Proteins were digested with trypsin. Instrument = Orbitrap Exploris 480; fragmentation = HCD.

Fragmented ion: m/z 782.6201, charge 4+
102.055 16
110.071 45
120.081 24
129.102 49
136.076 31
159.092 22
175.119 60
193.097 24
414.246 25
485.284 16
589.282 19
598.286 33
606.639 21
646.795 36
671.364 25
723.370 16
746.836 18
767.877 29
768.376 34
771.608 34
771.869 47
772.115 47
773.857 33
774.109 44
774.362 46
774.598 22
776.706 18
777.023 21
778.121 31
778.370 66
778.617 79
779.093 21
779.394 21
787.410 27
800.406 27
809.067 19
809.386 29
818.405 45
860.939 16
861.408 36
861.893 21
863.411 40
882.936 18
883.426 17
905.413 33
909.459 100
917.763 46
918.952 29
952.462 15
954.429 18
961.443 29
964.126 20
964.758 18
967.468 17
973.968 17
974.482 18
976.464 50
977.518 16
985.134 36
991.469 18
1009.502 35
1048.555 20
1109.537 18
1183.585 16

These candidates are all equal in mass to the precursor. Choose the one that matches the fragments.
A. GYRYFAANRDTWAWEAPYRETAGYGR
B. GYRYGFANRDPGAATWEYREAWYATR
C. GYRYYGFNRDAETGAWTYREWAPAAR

Best fit: C
Matched fragment ions of the b and y series: 6 for A, 4 for B and 16 for C.

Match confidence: almost certain
Ion assignments:
175.119	y1
414.246	y4
485.284	y5
671.364	y6
800.406	y7
767.877	y13 2+
818.405	y14 2+
882.936	y15 2+
863.411	y22 3+
917.763	y23 3+
589.282	b9 2+
646.795	b10 2+
746.836	b12 2+
954.429	b16 2+
905.413	b22 3+
961.443	b24 3+
193.097	a2
778.121	precursor-H2O 4+
778.370	precursor-NH3 4+
102.055	immonium E
120.081	immonium F
136.076	immonium Y
159.092	immonium W
768.376	y13 2+ 13C
778.617	precursor-NH3 4+ 13C